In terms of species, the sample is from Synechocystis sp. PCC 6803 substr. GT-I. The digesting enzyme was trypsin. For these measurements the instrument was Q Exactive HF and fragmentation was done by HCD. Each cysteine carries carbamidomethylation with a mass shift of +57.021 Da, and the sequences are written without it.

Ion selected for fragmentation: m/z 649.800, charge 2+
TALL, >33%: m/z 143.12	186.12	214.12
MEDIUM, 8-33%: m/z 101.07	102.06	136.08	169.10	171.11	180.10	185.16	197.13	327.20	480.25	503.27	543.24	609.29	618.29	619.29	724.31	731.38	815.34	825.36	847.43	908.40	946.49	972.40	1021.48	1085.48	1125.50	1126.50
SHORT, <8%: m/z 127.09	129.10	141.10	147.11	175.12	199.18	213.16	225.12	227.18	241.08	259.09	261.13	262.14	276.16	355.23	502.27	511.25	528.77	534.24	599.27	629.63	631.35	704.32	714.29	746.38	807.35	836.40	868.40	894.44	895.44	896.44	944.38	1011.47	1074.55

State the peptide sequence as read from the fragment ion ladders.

The neutral mass calculated from the precursor m/z 649.800 and charge 2+ is 1297.585 Da.

y-ion ladder, read starting at the C-terminus, from H2O plus a proton (19.018):
y1 147.11: +128.09 = K
y2 276.16: +129.05 = E
y4 480.25: +204.09 = possibly F + G
y5 609.29: +129.04 = E
y6 724.31: +115.02 = D
y7 825.36: +101.05 = T
y8 972.40: +147.04 = M(+15.99)
y9 1085.48: +113.08 = L/I
Spacing between the final y ion and MH+: 213.11 = possibly G + R, or N + V

b fragments, read from the N-terminus, starting with one proton (1.007):
b2 214.12: +213.11 = possibly G + R, or N + V
b3 327.20: +113.08 = L/I

Sequence with mass gaps: {213.11}LM[+15.9949]TDE{204.09}EK. Leu and Ile weigh the same, so both are written L.

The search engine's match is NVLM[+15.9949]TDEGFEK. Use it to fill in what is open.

213.11: NV, 213.111 by calculation
204.09: GF, 204.090 by calculation
The whole peptide comes to 1297.586 Da, against 1297.585 measured.

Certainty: 0.99
Fragment matches:
102.06 imm(E)
129.10 y1-18
147.11 y1
185.16 int. VL-28
186.12 a2
213.16 int. VL
214.12 b2
261.13 int. LM[+15.9949]
276.16 y2
327.20 b3
480.25 y4
511.25 y9-64^2
534.24 y9-18^2
543.24 y9^2
609.29 y5
724.31 y6
807.35 y7-18
825.36 y7
908.40 y8-64
972.40 y8
1021.48 y9-64
1085.48 y9